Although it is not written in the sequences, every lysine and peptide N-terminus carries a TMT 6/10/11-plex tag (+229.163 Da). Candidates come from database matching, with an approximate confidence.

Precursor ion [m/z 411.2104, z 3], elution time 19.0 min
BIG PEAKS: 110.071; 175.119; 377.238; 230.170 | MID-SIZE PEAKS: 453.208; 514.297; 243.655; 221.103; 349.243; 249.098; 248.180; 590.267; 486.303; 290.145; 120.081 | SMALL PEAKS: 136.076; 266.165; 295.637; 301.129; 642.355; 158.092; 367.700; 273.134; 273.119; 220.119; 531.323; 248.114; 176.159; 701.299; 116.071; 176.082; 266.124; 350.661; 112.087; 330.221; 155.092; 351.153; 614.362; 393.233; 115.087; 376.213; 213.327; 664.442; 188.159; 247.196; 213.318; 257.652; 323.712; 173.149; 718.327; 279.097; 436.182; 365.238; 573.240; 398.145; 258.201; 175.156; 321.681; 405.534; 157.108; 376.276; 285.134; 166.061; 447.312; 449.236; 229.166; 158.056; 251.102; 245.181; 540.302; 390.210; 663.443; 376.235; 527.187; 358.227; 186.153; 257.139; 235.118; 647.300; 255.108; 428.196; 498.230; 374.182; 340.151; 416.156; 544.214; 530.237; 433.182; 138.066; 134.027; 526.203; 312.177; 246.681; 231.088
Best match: FHQHYDR [99%]
Modifications: only the fixed ones; Calculated monoisotopic mass: 1230.6097 Da; Precursor error: -0.3 ppm; Intensity explained: 69%; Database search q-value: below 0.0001; Protein match: Myomesin-1 (MYOM1, A0A9L0SLX0); Residues whose order the peaks leave open: none
Annotated peaks:
ion	m/z
Imm-H	110.071
Imm-R-NH3	112.087
Imm-F	120.081
Imm-Y	136.076
y1-H2O	157.108
y1-NH3	158.092
y1	175.119
whole tag	230.170
internal YD-CO	251.102
b2 2+	257.652
internal HQ	266.124
y2-NH3	273.119
internal HY-CO	273.134
internal YD	279.097
y2	290.145
y4 2+	295.637
internal HY	301.129
b3 2+	321.681
a1	349.243
y5-H2O 2+	350.661
y5-NH3 2+	351.153
b1	377.238
b4 2+	390.210
p-NH3 3+	405.534
internal HYD	416.156
y6 2+	428.196
y3-NH3	436.182
y3	453.208
a2	486.303
b2	514.297
internal QHYD	544.214
y4-NH3	573.240
y4	590.267
a3	614.362
b3	642.355
y5-NH3	701.299
y5	718.327

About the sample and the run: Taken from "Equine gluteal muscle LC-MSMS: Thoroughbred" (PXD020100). The sample material stems from Equus caballus. Experimental condition: strain: Thoroughbred; material: gluteus medius muscle; mixed groups: 5 RER-susceptible and 5 control horses in one TMT11 multiplex. The digestion used trypsin. Measured on Q Exactive HF.